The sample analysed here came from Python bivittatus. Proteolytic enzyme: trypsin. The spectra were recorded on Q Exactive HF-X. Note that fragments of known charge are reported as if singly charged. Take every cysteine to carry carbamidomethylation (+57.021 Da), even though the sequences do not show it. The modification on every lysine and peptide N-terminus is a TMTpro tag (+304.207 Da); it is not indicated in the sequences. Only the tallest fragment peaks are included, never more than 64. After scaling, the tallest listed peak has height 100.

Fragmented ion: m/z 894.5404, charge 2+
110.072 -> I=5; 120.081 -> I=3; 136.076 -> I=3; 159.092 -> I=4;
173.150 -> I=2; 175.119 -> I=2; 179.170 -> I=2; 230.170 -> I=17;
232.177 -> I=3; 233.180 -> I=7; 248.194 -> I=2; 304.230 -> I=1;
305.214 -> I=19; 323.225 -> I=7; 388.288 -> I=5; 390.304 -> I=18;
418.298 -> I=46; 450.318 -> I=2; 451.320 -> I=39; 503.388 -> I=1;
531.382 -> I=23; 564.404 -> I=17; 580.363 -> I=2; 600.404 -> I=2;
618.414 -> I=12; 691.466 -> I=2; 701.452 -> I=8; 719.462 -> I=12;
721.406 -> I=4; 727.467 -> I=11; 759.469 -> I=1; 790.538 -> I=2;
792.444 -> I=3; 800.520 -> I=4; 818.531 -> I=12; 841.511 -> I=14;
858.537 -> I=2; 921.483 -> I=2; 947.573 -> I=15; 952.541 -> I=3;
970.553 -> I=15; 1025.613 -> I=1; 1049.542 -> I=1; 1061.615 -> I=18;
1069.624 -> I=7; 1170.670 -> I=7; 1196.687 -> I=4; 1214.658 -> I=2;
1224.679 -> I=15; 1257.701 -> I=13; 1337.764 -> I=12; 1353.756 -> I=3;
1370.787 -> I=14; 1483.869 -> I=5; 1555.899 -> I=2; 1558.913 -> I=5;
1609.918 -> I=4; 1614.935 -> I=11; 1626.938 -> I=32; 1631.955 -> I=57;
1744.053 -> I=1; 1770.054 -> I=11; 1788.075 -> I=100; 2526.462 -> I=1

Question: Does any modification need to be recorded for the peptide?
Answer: No reportable modification.

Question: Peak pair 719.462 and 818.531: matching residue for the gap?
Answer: The observed gap, 99.069, agrees with the residue mass of valine (V), 99.068.

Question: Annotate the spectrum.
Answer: Y immonium = 136.076 | tag ion = 305.214 | a1 = 390.304 | b1 = 418.298 | y1 = 451.320 | a2 = 503.388 | b2 = 531.382 | y2 = 564.404 | b3-H2O = 600.404 | b3 = 618.414 | a4 = 691.466 | b4-H2O = 701.452 | b4 = 719.462 | y3 = 727.467 | a5 = 790.538 | b5-H2O = 800.520 | b5 = 818.531 | y4 = 841.511 | b6 = 947.573 | y5-H2O = 952.541 | y5 = 970.553 | b7 = 1061.615 | y6 = 1069.624 | y7 = 1170.670 | a8 = 1196.687 | b8 = 1224.679 | y8 = 1257.701 | b9 = 1337.764 | y9-NH3 = 1353.756 | y9 = 1370.787 | parent = 1788.075

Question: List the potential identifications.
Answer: ILSTVENYLK
Estimated confidence: very high

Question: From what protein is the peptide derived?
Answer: Nuclear cap-binding protein subunit 1 (LOC103054400, A0A9F2WJI4), residues 113 to 122.